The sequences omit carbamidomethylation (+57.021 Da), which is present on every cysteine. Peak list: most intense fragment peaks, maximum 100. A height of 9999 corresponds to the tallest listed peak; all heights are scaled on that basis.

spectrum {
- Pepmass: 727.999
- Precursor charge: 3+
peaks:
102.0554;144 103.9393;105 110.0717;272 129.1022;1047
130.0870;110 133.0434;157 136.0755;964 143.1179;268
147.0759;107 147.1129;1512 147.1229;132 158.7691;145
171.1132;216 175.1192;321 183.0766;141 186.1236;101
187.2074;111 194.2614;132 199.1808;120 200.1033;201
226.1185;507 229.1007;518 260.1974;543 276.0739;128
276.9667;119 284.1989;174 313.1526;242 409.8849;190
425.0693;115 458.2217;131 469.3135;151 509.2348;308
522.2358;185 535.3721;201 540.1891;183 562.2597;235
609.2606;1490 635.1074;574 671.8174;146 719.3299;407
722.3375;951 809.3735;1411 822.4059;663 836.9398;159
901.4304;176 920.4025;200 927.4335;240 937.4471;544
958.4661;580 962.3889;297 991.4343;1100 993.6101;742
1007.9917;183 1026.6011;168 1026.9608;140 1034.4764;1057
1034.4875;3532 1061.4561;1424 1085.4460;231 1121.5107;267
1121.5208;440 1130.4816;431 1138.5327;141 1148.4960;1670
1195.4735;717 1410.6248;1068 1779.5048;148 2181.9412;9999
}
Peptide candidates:
* SSYSSQHGGAVSPQSLSEW(diox)R: 40%
Measured neutral mass: 2180.975 Da
Annotation: immonium E at 102.06, immonium H at 110.07, immonium Y at 136.08, a2 at 147.08, y1 at 175.12, int(SPQ) at 313.15, y8-NH3^2 at 509.23, y3 at 522.24, y4 at 609.26, y5 at 722.34, y6 at 809.37, y7-NH3 at 920.40, y7 at 937.45, b10 at 962.39, y8 at 1034.49, b11 at 1061.46, y9 at 1121.52, b12-H2O at 1130.48, b12 at 1148.50

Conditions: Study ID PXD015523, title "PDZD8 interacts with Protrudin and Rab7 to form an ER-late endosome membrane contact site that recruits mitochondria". The sample material stems from Homo sapiens. Experimental condition: strain: HCT116; material: cells; treatment: DSP crosslinking; extract: immunoprecipitation, on-bead tryptic digest. Protein digestion was performed with trypsin. Run on Q Exactive Plus. Peaks come from MaxQuant's processed lists, in which most multiply charged fragments are given as 1+.